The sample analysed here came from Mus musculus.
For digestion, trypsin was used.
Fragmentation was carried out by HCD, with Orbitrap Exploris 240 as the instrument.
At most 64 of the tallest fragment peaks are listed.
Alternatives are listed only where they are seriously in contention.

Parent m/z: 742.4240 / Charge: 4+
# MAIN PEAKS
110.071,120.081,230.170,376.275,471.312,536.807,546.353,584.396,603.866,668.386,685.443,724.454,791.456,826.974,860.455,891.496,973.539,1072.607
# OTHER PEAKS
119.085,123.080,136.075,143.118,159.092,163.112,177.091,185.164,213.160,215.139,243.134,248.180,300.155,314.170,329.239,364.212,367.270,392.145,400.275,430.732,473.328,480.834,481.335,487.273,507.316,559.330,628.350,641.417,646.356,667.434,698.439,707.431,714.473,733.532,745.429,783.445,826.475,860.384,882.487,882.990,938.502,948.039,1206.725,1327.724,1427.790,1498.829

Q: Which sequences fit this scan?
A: [+229.1629]-ELSSVDLVIEAVFEDMNLK[+229.1629]K[+229.1629] (confidence 99%)

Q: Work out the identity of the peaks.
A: 376.275 is y(1), 733.532 is y(2), 367.270 is y(2)++, 480.834 is y(4)++, 546.353 is y(5)++, 1206.725 is y(6), 603.866 is y(6)++, 668.386 is y(7)++, 791.456 is y(9)++, 826.974 is y(10)++, 891.496 is y(11)++, 948.039 is y(12)++, 559.330 is b(3), 646.356 is b(4), 745.429 is b(5), 860.455 is b(6), 973.539 is b(7), 1072.607 is b(8), 882.487 is y(11)-H2O++, 882.990 is y(11)-NH3++, 628.350 is b(4)-H2O, 185.164 is internal LV-CO, 213.160 is internal LV, 215.139 is internal IE-CO, 243.134 is internal IE, 300.155 is internal EAV, 314.170 is internal IEA, 392.145 is internal FED, 120.081 is immonium F, 230.170 is whole tag, 481.335 is y(4)++ iso1

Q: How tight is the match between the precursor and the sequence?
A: Calc. m/z 742.4236, error +0.5 ppm.

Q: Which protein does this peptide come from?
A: Peroxisomal bifunctional enzyme (Ehhadh, Q9DBM2), residues 366 to 385.

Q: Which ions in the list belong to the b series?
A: b3, b4, b5, b6, b7 and b8.

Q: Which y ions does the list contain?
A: y1, y2, y4, y5, y6, y7, y9, y10, y11 and y12.